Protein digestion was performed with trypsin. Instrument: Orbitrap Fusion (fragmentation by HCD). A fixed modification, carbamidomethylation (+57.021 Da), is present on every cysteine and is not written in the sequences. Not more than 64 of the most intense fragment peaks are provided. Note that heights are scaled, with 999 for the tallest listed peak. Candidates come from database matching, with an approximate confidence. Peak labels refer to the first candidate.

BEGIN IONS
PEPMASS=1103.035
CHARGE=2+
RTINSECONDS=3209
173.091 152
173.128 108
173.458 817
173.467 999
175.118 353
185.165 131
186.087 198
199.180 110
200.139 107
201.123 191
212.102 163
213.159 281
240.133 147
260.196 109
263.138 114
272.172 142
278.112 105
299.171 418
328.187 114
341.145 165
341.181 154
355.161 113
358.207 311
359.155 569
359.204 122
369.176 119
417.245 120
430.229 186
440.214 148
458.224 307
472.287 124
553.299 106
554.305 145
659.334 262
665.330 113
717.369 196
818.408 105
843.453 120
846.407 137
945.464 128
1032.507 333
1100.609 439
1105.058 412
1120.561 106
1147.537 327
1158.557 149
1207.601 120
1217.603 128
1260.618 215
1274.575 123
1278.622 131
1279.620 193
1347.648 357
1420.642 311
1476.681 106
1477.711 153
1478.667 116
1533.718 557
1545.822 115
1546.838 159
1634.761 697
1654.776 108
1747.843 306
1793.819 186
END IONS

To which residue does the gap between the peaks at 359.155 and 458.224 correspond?
Here the gap is 99.069, a match for valine (V) with its residue mass of 99.068.

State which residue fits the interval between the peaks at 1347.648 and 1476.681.
The gap equals 129.033 and corresponds to glutamate (E), which has a residue mass of 129.043.

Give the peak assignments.
1634.761 y14, 359.155 b4, 1533.718 y13, 1347.648 y11, 175.118 y1, 1032.507 y8, 1147.537 y9, 458.224 b5, 1747.843 y15, 717.369 y5, 430.229 a5, 341.145 b4-H2O, 173.091 b2, 440.214 b5-H2O, 554.305 y4, 846.407 y6, 417.245 y3, 328.187 internal DVL, 665.330 y11-H2O++, 553.299 b6-H2O, 1476.681 y12

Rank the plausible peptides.
TAADVLTGESLDSVEYHEIR, probability 99%

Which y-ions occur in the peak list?
y1, y3, y4, y5, y6, y8, y9, y11, y12, y13, y14 and y15.

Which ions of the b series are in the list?
b2, b4 and b5.

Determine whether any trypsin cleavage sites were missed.
Missed sites: 0.